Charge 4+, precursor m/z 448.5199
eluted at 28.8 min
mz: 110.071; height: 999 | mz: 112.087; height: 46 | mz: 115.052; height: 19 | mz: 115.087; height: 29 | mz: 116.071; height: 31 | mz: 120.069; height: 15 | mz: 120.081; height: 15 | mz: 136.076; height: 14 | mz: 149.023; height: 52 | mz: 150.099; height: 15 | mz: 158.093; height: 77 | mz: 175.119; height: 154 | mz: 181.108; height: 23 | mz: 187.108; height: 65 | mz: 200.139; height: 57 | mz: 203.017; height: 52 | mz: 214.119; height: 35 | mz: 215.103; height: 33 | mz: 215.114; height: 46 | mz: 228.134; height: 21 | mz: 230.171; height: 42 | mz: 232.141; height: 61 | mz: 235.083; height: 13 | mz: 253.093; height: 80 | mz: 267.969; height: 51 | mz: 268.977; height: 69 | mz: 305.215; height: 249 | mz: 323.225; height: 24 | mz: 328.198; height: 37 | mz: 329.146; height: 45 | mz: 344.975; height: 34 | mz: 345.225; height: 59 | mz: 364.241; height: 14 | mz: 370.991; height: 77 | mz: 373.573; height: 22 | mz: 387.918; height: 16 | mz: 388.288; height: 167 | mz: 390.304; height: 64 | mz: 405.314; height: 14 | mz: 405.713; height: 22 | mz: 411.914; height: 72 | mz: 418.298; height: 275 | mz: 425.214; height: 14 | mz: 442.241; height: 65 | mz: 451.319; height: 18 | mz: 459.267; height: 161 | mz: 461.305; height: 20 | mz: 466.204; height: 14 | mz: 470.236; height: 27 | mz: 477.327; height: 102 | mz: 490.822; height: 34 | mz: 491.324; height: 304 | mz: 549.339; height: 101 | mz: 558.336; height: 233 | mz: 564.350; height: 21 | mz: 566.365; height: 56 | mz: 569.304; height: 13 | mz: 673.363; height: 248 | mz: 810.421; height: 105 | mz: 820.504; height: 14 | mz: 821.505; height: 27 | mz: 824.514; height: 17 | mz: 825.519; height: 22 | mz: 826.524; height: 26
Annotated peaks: imm(H) 110.071; b3++ 491.324; b1 418.298; cleaved tag 305.215; y6 673.363; y5 558.336; y4 459.267; y1 175.119; y7 810.421; b2 549.339; internal-HD 253.093; y1-NH3 158.093; b5+++ 411.914; internal-DV-CO 187.108; y4-NH3 442.241; a1 390.304; y2 232.141; y3 345.225; internal-NL-CO 200.139; imm(R-NH3) 112.087; y2-NH3 215.114; internal-DVN 329.146; y3-NH3 328.198; internal-VN 214.119; internal-DV 215.103; y7++ 405.713; b4+++ 373.573; internal-NL 228.134; internal-MK[+304.2071] 564.350; internal-HDVN 466.204
Shortlist: {"[+304.2071]-LMK[+304.2071]HDVNLGR": "almost certain, 99%"}
Calculated monoisotopic mass: 1790.0482 Da
Mass error: +1.3 ppm
Explained intensity: 76%
Cleavages seen: 9 of 9
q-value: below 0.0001
Protein: Pre-mRNA-processing-splicing factor 8 (PRPF8, Q6P2Q9)
Location: 1142-1151
Organism: Homo sapiens
Observed mass: 1790.050 Da
Residues whose order the peaks leave open: none

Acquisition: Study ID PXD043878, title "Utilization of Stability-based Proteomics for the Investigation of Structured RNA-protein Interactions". The sample comes from Homo sapiens. Experimental condition: strain: LNCaP; material: nuclear lysate. The digesting enzyme was trypsin. Peptides were fragmented with HCD and the spectra were recorded on Orbitrap Exploris 480.